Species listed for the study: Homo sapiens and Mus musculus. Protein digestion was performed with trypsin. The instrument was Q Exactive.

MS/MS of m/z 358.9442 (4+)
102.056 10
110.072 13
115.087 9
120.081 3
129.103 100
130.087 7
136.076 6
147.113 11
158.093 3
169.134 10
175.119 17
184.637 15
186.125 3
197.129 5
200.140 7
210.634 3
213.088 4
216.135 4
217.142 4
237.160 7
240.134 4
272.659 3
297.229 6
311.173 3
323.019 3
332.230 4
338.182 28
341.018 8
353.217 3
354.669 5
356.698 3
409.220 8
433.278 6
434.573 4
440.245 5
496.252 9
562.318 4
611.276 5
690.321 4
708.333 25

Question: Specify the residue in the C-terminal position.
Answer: Arginine (R)

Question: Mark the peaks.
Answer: y2 at 338.182, y6 at 708.333, y1 at 175.119, y4 at 496.252, y3 at 409.220, b2 at 200.140, imm(Y) at 136.076, y5 at 611.276, y6 2+ at 354.669, y6-H2O at 690.321, internal-PVN at 311.173, y1-NH3 at 158.093

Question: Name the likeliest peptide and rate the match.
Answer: {"AKPVNSKPDSAYR": "99%"}

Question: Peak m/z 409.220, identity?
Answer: It is y3 at m/z 409.220: the last 3 residues (AYR), charge 1+.

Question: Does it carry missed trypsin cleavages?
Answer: No missed cleavages.

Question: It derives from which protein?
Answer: Fatty acid CoA ligase Acsl3 (ACSL3, O95573, Homo sapiens), residues 57 to 69.